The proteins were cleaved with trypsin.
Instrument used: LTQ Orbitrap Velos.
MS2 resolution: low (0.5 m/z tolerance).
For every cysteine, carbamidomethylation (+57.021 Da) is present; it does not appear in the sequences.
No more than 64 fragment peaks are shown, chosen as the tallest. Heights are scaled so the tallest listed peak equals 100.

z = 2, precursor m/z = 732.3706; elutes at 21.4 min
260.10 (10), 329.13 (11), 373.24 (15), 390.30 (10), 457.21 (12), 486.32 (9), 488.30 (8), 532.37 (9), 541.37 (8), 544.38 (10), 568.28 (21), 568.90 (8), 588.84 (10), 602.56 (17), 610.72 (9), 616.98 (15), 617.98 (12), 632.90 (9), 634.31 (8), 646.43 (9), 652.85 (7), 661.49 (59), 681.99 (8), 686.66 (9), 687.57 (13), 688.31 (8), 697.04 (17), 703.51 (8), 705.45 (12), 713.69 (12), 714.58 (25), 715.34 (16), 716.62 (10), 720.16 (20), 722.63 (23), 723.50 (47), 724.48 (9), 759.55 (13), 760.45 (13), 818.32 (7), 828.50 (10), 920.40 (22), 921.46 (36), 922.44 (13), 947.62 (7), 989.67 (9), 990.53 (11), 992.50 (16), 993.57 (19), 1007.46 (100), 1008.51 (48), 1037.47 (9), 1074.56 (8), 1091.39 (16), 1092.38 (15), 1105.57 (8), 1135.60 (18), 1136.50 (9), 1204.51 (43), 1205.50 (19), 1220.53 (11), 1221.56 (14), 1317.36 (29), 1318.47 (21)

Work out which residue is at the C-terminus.
Lysine, symbol K.

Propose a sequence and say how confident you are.
AAGEKSCNCLLLK (almost certain)

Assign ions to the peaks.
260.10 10 y2
329.13 11 b4
373.24 15 y3
390.30 10 none
457.21 12 b5
486.32 9 y4
488.30 8 none
532.37 9 none
541.37 8 none
544.38 10 b6
568.28 21 y9²⁺
568.90 8 none
588.84 10 none
602.56 17 none
610.72 9 none
616.98 15 none
617.98 12 none
632.90 9 y10²⁺
634.31 8 none
646.43 9 y5
652.85 7 none
661.49 59 y11²⁺
681.99 8 none
686.66 9 none
687.57 13 none
688.31 8 none
697.04 17 y12²⁺
703.51 8 none
705.45 12 none
713.69 12 none
714.58 25 none
715.34 16 none
716.62 10 none
720.16 20 none
722.63 23 none
723.50 47 precursor-H2O²⁺
724.48 9 none
759.55 13 none
760.45 13 y6
818.32 7 b8
828.50 10 none
920.40 22 y7
921.46 36 none
922.44 13 none
947.62 7 none
989.67 9 none
990.53 11 none
992.50 16 none
993.57 19 none
1007.46 100 y8
1008.51 48 y8 13C
1037.47 9 none
1074.56 8 none
1091.39 16 b10
1092.38 15 none
1105.57 8 none
1135.60 18 y9
1136.50 9 y9 13C
1204.51 43 b11
1205.50 19 b11 13C
1220.53 11 none
1221.56 14 none
1317.36 29 none
1318.47 21 none

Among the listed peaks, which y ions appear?
y2, y3, y4, y5, y6, y7, y8, y9, y10, y11 and y12.

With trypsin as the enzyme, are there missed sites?
It contains 1, located after K5.

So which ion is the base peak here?
For m/z 1007.46, the assignment is y8: the last 8 residues (SCNCLLLK), charge 1+.